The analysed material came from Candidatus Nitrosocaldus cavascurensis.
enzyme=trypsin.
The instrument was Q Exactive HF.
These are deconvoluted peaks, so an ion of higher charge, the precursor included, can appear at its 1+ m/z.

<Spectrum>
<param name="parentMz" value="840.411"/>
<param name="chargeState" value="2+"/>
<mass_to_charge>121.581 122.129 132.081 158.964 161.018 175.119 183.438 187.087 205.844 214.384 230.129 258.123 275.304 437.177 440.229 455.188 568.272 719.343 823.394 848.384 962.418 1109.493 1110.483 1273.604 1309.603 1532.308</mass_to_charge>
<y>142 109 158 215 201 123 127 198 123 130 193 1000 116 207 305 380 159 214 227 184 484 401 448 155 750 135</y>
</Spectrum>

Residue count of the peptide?
15 residues long.

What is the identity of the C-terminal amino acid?
Arginine, i.e. R.

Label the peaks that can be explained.
  175.119 y1
  230.129 a2
  258.123 b2
  440.229 b4-H2O
  719.343 y7
  848.384 y8
  962.418 y9
  1109.493 y10
  1309.603 y12

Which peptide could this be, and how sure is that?
AWISLFNESTNAGNR
Confidence: firm

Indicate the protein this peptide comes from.
Ammonia monooxygenase subunit B (amoB, A0A2I7UGI0), residues 100 to 114.

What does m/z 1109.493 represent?
m/z 1109.493, ion y10, the last 10 residues (FNESTNAGNR), charge 1+.

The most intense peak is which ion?
The peak at m/z 258.123 is assigned to b2, which represents the first 2 residues (AW), charge 1+.

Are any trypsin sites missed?
Missed sites: 0.